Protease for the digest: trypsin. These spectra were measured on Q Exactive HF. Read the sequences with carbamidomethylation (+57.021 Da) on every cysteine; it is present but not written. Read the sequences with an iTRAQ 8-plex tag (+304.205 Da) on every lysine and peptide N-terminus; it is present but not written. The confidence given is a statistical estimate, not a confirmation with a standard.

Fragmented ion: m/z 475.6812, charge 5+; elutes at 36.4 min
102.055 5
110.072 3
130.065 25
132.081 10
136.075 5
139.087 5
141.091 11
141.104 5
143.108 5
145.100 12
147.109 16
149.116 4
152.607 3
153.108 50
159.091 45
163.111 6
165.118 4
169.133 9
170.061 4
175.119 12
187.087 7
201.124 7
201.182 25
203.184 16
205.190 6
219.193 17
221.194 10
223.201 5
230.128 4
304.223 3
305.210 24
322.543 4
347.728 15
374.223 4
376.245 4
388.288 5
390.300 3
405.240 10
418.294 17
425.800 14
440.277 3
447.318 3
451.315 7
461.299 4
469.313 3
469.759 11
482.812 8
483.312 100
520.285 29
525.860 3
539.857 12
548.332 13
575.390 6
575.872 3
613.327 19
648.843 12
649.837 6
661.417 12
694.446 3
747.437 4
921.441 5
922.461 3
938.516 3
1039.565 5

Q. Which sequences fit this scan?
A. IKDIAWTEDSKR
Assignment confidence: almost certain

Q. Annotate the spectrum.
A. 483.31 (b3^2) | 159.09 (imm. W) | 520.29 (y6^2) | 305.21 (whole tag) | 613.33 (y7^2) | 418.29 (b1) | 347.73 (y3^2) | 425.80 (b2^2) | 548.33 (int KD) | 648.84 (y8^2) | 661.42 (int KDI) | 539.86 (b4^2) | 175.12 (y1) | 469.76 (y5^2) | 405.24 (y4^2) | 102.06 (imm. E) | 1039.57 (y6) | 390.30 (a1) | 938.52 (y5) | 694.45 (y3)

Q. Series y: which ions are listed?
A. y1, y3, y4, y5, y6, y7 and y8.